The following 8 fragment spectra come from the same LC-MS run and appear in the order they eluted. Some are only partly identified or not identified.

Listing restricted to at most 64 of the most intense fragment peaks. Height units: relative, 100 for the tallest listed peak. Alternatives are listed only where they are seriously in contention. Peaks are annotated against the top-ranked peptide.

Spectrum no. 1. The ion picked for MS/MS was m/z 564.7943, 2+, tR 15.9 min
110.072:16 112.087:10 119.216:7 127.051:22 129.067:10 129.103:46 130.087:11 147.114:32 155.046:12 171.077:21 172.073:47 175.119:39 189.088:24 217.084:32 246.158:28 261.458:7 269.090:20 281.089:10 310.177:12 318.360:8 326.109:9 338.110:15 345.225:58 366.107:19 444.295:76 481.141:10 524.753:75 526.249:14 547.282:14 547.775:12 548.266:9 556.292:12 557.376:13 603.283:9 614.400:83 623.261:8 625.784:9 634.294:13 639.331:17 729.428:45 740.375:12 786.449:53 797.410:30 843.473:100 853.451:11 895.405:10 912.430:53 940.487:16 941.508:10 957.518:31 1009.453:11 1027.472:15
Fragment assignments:
- 112.087: imm. R-NH3
- 155.046: b2-NH3+
- 172.073: b2+
- 175.119: y1+
- 246.158: y2+
- 269.090: b3-NH3+
- 326.109: b4-NH3+
- 345.225: y3+
- 444.295: y4+
- 557.376: y5+
- 614.400: y6+
- 729.428: y7+
- 786.449: y8+
- 843.473: y9+
- 940.487: y10-NH3+
- 957.518: y10+
Assignment: GNNGGDGLVVAR
Assignment confidence: near certain
Modified residues: none
Mass error: +5.1 ppm
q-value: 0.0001
Neutral mass: 1127.574 Da

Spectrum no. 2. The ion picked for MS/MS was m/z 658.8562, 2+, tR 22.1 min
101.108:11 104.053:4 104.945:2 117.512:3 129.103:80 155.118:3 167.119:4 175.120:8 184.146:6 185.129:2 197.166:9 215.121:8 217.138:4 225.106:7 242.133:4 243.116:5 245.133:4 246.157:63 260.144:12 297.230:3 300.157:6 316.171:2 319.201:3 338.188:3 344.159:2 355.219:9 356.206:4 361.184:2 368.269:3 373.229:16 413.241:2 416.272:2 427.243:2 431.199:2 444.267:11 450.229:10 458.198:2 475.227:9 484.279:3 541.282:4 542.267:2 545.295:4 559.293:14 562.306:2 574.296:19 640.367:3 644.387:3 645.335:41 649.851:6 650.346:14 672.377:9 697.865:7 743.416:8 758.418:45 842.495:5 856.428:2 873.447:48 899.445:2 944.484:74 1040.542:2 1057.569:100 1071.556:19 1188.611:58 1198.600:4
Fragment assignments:
- 101.108: a1+
- 104.053: imm. M
- 175.120: y1+
- 185.129: int. LA
- 217.138: int. ML-CO
- 242.133: b2-H2O+
- 243.116: b2-NH3+
- 245.133: int. ML
- 246.157: y2+
- 260.144: b2+
- 300.157: int. LAD
- 316.171: int. MLA
- 344.159: y3-NH3+
- 355.219: b3-H2O+
- 356.206: b3-NH3+
- 361.184: y3+
- 373.229: b3+
- 413.241: int. LADL
- 416.272: a4+
- 427.243: b4-NH3+
- 431.199: int. MLAD
- 444.267: b4+
- 458.198: y4-NH3+
- 475.227: y4+
- 541.282: b5-H2O+
- 542.267: b5-NH3+
- 559.293: b5+
- 574.296: y5+
- 644.387: a6+
- 645.335: y6+
- 649.851: p-H2O++
- 650.346: p-NH3++
- 672.377: b6+
- 743.416: b7+
- 758.418: y7+
- 856.428: y8-NH3+
- 873.447: y8+
- 944.484: y9+
- 1040.542: y10-NH3+
- 1057.569: y10+
- 1071.556: b10+
- 1188.611: y11+
Assignment: KMLADLAVNDAR
Assignment confidence: near certain
Modified residues: none
Mass error: +4.6 ppm
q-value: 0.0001
From protein: Large ribosomal subunit protein bL20 (rplT, A0A1M6F744)
Neutral mass: 1315.698 Da

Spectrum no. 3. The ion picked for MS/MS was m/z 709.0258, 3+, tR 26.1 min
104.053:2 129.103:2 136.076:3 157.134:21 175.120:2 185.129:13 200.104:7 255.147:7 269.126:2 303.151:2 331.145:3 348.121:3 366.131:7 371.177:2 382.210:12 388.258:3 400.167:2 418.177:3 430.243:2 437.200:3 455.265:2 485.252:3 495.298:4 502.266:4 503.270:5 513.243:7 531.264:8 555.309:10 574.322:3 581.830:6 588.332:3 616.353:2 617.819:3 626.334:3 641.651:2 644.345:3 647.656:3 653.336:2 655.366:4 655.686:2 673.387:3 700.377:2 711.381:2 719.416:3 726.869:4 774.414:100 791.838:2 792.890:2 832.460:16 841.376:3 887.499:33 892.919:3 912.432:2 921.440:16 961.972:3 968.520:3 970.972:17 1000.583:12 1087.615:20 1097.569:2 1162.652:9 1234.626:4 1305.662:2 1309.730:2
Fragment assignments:
- 104.053: imm. M
- 129.103: y1-H2O+
- 157.134: a2+
- 185.129: b2+
- 388.258: y4+
- 574.322: y6+
- 617.819: y12++
- 653.336: y13++
- 711.381: y7+
- 726.869: y14++
- 892.919: y17++
- 912.432: y18-H2O++
- 921.440: y18++
- 961.972: y19-H2O++
- 968.520: y10+
- 970.972: y19++
- 1097.569: y11+
- 1234.626: y12+
- 1305.662: y13+
Assignment: AIVGSNMFAHESGIHADGALK
Assignment confidence: near certain
Modified residues: none
Mass error: +6.3 ppm
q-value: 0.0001
Neutral mass: 2124.056 Da
Likely interfering peptide: AAGMSIIPTTTGAAR, 2+, precursor 709.38. Ions: y1+ 175.120, b3+ 200.104, b4+ 331.145, b5+ 418.177, b6+ 531.264, b7+ 644.345, y8+ 774.414, y9+ 887.499, y10+ 1000.583, y11+ 1087.615

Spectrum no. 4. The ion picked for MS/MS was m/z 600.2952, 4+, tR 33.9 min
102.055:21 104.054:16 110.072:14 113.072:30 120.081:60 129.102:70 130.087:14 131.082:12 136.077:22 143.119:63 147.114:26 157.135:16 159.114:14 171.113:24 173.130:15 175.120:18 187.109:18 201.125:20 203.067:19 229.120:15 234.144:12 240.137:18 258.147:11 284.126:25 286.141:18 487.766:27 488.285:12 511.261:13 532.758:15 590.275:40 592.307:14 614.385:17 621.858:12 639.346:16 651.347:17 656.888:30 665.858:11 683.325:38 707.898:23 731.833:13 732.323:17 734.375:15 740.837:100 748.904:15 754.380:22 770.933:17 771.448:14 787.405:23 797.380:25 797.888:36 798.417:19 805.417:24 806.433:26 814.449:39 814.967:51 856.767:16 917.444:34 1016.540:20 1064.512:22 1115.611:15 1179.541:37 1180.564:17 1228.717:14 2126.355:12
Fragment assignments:
- 102.055: a1+
- 120.081: imm. F
- 129.102: y1-H2O+
- 130.087: y1-NH3+
- 136.077: imm. Y
- 147.114: y1+
- 159.114: int. SV-CO
- 173.130: int. LS-CO
- 187.109: int. SV
- 201.125: int. LS
- 203.067: int. DS
- 229.120: int. ID
- 234.144: y2+
- 240.137: b2-H2O+
- 258.147: b2+
- 511.261: y4+
- 532.758: y8++
- 590.275: y9++
- 639.346: y5+
- 683.325: y11++
- 731.833: y12-H2O++
- 732.323: y12-NH3++
- 734.375: b6+
- 740.837: y12++
- 754.380: y6+
- 787.405: b7-H2O+
- 797.380: y13++
- 797.888: y13++ M+1
- 805.417: b7+
- 917.444: y7+
- 1064.512: y8+
- 1179.541: y9+
Assignment: EKEFLSAIDSVDFYDKNYSK
Assignment confidence: near certain
Modified residues: none
Mass error: +5.9 ppm
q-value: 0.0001
From protein: DUF262 domain-containing protein (SAMN02745219_00395, A0A1M6BD35)
Neutral mass: 2397.152 Da

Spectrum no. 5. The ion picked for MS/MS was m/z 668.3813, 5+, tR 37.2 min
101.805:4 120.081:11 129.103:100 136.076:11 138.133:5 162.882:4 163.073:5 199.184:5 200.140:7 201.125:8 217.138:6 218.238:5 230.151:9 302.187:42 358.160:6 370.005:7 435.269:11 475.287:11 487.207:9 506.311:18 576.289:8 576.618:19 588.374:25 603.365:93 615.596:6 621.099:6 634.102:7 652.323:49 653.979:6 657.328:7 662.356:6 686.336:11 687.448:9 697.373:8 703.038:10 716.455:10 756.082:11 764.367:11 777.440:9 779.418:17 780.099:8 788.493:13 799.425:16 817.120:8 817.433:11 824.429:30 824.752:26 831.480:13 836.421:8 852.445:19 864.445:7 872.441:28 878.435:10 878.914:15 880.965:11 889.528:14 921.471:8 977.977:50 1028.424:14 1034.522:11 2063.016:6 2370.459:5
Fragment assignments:
- 129.103: y1-H2O+
- 230.151: b2+
- 475.287: y5+
- 588.374: y6+
- 662.356: b13-NH3++
- 687.448: y7+
- 779.418: b23+++
- 788.493: y8+
- 817.120: b24+++
- 880.965: b17-NH3++
- 889.528: y9+
Assignment: TKPHVNVGTIGHVDHGKTTLTAAITTVLATVGK
Assignment confidence: toss-up
Neutral mass: 3336.870 Da
Likely interfering peptide: AKDELEIKPFTSHDDLDIPAFLR, 4+, precursor 668.35. Ions: b2+ 200.140, y4+ 506.311, y5+ 603.365, b6+ 686.336, b7+ 799.425, y7+ 831.480

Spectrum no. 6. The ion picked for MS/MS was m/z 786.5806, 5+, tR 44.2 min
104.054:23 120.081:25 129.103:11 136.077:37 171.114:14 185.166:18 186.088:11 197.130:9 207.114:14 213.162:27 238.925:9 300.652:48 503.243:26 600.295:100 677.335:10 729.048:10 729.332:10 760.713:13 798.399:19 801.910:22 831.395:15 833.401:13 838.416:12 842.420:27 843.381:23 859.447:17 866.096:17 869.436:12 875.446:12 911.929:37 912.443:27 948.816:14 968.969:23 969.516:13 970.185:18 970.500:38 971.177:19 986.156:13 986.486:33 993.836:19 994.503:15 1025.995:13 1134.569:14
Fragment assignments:
- 104.054: imm. M
- 120.081: imm. F
- 136.077: imm. Y
- 185.166: int. VL-CO
- 186.088: int. GQ
- 213.162: int. VL
- 300.652: y5++
- 503.243: y4+
- 600.295: y5+
- 729.332: y6+
- 760.713: b20+++
- 798.399: b21+++
- 843.381: y7+
- 911.929: b16++
- 1025.995: b18++
Assignment: TREGNDLYREMTEAGVLDKTIMVFGQMNEPPGC[+71.0371]R
Assignment confidence: toss-up
Neutral mass: 3927.867 Da

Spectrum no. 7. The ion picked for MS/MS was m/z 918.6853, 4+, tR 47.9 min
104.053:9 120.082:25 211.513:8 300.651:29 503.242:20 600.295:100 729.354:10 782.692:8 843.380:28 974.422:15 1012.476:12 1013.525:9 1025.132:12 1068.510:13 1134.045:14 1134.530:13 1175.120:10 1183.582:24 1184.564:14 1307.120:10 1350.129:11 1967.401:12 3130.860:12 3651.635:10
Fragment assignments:
- 104.053: imm. M
- 120.082: imm. F
- 300.651: y5++
- 503.242: y4+
- 600.295: y5+
- 843.380: y7+
- 974.422: y8+
- 1134.045: b20++
- 1183.582: b21++
Assignment: EGNDLYREMTEAGVLDKTIMVFGQMNEPPGC[+71.0371]R
Assignment confidence: toss-up
Neutral mass: 3670.712 Da

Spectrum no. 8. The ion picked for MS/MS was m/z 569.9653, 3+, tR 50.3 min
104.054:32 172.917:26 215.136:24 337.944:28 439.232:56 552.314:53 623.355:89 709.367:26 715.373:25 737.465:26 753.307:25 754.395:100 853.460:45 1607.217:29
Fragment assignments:
- 104.054: imm. M
- 439.232: y3+
- 552.314: y4+
- 623.355: y5+
- 754.395: y6+
- 853.460: y7+
Assignment: AGNAALEEVVMALYTR
Assignment confidence: very likely
Modified residues: none
Mass error: +4.6 ppm
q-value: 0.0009
From protein: 2-isopropylmalate synthase (leuA, A0A1M6E579)
Neutral mass: 1706.874 Da

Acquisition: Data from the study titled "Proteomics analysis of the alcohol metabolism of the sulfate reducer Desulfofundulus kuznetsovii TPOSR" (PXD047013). Sample: Desulfofundulus sp. TPOSR. Conditions of this sample: strain: TPOSR (DSM 110707); genome: GCF_011393055.1; material: cells; treatment: lactate (20 mM) as electron donor; time: mid-exponential phase. Proteolytic enzyme: trypsin. Run on Orbitrap Exploris 480, fragmented with HCD.